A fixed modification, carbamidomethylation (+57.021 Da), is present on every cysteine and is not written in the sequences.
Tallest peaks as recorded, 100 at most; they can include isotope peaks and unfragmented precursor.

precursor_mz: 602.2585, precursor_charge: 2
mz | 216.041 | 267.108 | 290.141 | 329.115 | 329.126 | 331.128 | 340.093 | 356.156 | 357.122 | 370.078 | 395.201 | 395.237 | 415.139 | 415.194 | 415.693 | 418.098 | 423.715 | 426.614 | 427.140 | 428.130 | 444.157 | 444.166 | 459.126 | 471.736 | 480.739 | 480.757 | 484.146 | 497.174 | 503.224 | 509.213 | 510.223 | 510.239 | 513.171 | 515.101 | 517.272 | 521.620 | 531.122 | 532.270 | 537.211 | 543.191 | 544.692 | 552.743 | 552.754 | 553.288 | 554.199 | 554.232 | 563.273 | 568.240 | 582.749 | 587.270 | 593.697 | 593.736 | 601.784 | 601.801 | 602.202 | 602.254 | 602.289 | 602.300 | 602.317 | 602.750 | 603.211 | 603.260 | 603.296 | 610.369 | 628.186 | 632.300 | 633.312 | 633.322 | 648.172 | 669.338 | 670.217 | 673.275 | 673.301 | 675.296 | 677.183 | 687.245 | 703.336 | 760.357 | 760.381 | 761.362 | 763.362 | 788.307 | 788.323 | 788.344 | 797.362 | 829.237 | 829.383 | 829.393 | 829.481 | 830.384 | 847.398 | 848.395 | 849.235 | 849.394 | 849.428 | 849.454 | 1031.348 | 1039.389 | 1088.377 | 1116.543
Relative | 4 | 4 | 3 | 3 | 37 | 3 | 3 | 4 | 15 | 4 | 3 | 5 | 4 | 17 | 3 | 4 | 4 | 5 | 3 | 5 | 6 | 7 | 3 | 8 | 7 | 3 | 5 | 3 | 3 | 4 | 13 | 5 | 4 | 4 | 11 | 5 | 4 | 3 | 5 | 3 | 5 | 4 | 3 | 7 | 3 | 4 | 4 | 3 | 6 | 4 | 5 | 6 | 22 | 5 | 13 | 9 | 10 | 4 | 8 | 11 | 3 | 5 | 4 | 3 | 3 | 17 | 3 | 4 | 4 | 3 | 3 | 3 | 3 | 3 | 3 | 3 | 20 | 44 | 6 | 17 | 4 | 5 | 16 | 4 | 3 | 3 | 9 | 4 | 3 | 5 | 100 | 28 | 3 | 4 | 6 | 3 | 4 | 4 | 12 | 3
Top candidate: Y(ph)LSGADAGVDR (confidence 99%)
Chemical formula: C47H75N14O21P
Error: +4.6 ppm
Explained intensity: 50%
Protein match: BUD13 homolog (BUD13, Q9BRD0)
Protein positions: 16-26
Order taken from the database: A7-V9, D10-R11
Peak assignments:
mz,ion
216.041,a1+
290.141,y2+
329.126,a2+
331.128,internal SGAD
357.122,b2+
415.194,y9-H2O++
415.693,y9-H2O++ M+1
444.157,b3+
471.736,y10-H2O++
480.739,y10++
517.272,y5+
554.199,b5-H2O+
593.736,parent-NH3++
602.254,parent++
632.300,y6+
687.245,b6+
703.336,y7+
760.357,y8+
761.362,y8+ M+1
829.383,y9-H2O+
830.384,y9-H2O+ M+1
847.398,y9+
848.395,y9+ M+1
849.394,y9+ M+2

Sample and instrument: The sample material stems from Homo sapiens. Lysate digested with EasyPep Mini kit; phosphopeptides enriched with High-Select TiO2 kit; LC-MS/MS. Conditions of this sample: strain: HEK293T; material: cell lysate; extract: TiO2 phosphopeptide enrichment. Enzyme used for proteolysis: trypsin.